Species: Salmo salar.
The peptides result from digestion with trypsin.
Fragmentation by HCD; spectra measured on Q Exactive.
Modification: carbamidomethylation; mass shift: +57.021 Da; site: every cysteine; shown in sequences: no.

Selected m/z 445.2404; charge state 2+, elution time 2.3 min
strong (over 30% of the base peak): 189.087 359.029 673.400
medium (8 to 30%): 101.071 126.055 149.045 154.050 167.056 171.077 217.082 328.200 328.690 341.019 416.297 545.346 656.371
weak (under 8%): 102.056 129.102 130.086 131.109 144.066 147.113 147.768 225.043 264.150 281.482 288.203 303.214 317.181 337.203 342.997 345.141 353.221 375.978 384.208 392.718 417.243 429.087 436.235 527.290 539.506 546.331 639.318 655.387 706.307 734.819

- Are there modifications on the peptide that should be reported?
  No modifications to list.

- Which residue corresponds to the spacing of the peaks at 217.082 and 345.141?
  The residue mass of glutamine (Q) is 128.059, which matches the gap of 128.059.

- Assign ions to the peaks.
  101.07 = immonium Q; 102.06 = immonium E; 129.10 = y1-18; 130.09 = y1-17; 147.11 = y1; 189.09 = a2; 217.08 = b2; 303.21 = y2; 328.20 = y5-18^2; 328.69 = y5-17^2; 337.20 = y5^2; 345.14 = b3; 392.72 = y6-18^2; 416.30 = y3; 436.24 = prec-18^2; 545.35 = y4; 655.39 = y5-18; 656.37 = y5-17; 673.40 = y5

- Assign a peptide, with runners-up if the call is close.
  SEQELRK, confident

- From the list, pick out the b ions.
  b2 and b3.